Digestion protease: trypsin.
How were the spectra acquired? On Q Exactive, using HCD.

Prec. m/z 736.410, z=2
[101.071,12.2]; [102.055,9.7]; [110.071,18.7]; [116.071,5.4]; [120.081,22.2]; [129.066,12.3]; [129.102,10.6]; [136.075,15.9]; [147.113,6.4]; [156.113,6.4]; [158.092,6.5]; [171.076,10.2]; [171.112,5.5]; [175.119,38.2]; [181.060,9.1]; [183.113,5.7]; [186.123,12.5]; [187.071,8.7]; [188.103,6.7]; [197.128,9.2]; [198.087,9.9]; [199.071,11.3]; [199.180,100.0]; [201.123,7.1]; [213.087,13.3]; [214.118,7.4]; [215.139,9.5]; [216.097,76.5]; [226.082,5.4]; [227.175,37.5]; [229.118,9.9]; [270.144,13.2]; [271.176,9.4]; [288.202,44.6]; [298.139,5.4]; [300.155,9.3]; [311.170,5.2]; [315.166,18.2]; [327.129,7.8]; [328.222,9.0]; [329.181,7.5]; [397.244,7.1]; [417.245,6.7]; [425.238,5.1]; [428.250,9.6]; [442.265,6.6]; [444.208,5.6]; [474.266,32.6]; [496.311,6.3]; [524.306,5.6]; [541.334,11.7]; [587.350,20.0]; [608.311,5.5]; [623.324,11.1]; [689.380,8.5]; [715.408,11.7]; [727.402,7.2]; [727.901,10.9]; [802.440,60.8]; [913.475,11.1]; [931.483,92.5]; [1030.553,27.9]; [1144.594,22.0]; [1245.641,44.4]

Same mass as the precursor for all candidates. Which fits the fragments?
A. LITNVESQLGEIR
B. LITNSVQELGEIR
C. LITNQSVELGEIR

It's A: LITNVESQLGEIR. Matched b and y ions: 16 for A, 12 for B and 12 for C.

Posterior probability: 99%
Explained peaks: y_1 175.119 | y_2 288.202 | y_3 417.245 | y_4 474.266 | y_5 587.350 | y_6 715.408 | y_7 802.440 | y_8 931.483 | y_9 1030.553 | y_10 1144.594 | y_11 1245.641 | y_11²⁺ 623.324 | b_2 227.175 | b_3 328.222 | b_4 442.265 | b_5 541.334 | y_1-NH3 158.092 | y_2-NH3 271.176 | y_8-H2O 913.475 | b_4-NH3 425.238 | b_5-NH3 524.306 | a_2 199.180 | precursor-H2O²⁺ 727.402 | precursor-NH3²⁺ 727.901 | int. LG 171.112 | int. NV-CO 186.123 | int. GE 187.071 | int. TN-CO 188.103 | int. IT-H2O 197.128 | int. TN-H2O 198.087 | int. VE-CO 201.123 | int. NV 214.118 | int. IT 215.139 | int. TN 216.097 | int. VE 229.118 | int. LGE 300.155 | int. ITN-H2O 311.170 | int. TNV 315.166 | int. ITN 329.181 | int. ITNV 428.250 | int. TNVE 444.208 | immonium Q 101.071 | immonium E 102.055